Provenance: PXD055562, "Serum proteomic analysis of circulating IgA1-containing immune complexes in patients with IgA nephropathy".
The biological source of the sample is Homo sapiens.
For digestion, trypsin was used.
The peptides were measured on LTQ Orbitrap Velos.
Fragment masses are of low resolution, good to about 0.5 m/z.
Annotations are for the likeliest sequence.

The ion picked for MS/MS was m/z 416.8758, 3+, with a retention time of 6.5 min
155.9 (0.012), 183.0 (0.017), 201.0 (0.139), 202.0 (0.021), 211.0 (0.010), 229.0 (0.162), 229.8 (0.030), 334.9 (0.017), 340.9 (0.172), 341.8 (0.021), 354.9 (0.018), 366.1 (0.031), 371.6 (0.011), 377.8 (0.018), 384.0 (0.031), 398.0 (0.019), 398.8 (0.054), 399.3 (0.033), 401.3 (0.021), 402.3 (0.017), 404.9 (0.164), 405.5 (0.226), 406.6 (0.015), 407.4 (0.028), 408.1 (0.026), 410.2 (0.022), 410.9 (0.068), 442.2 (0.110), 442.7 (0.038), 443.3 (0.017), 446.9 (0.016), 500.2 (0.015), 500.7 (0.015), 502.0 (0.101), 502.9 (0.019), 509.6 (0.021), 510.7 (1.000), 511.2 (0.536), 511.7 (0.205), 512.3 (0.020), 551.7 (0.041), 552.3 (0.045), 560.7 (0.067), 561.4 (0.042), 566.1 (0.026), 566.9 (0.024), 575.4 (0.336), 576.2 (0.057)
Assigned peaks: a2 at 201.0, b2 at 229.0, y8^3 or y5-NH3^2 at 340.9, b3 at 366.1, y6^2 at 398.8, y7^2 at 442.2, y8-H2O^2 at 502.0, y8^2 at 510.7, b5 at 552.3, y9^2 at 575.4
Best hit: VEHSVRYQCK, 0.99
Elemental formula: C53H85N17O16S
Precursor error: -2.0 ppm
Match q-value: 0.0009
From protein: Haptoglobin (HP, P00738)
Observed mass: 1247.606 Da
Residues the ladder does not order: R6-K10